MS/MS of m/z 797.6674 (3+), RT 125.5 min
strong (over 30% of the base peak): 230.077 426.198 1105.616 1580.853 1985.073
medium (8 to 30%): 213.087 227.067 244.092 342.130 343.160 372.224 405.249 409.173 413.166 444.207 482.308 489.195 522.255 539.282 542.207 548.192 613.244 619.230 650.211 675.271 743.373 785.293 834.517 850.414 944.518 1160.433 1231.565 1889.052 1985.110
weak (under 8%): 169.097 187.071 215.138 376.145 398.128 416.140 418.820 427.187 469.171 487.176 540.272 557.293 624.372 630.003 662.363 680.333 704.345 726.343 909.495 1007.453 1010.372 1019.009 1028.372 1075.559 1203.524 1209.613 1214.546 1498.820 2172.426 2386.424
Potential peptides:
1) DNLTLWTSDNAPDEAEAGDGGEN | 90%
Modified residues: none; Chemical formula: C97H143N27O44; Bonds covered: 9 of 22; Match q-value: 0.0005; From protein: 14-3-3 protein zeta-like (LOC113117373, A0A6P6R7I9); Neutral mass: 2389.980 Da; Order not shown by the fragments: D1-N2, T7-A11, P12-E16, G18-D19, G20-N23
Annotated peaks: b(2) 230.077, y(2)-H2O 244.092, PDE internal 342.130, b(3) 343.160, y(4) 376.145, APDE internal 413.166, b(4)-H2O 426.198, b(4)-NH3 427.187, b(4) 444.207, b(5)-H2O 539.282, b(5)-NH3 540.272, PDEAE internal 542.207, y(6) 548.192, b(5) 557.293, PDEAEA internal 613.244, y(7) 619.230, b(6)-NH3 726.343, b(6) 743.373, y(12) 1160.433, b(11)-NH3 1214.546, b(11) 1231.565

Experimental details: Species: Carassius carassius. Recorded for this sample: material: brain; extract: phosphopeptides (TiO2 enrichment). The proteins had been digested by trypsin. Spectrometer: Q Exactive.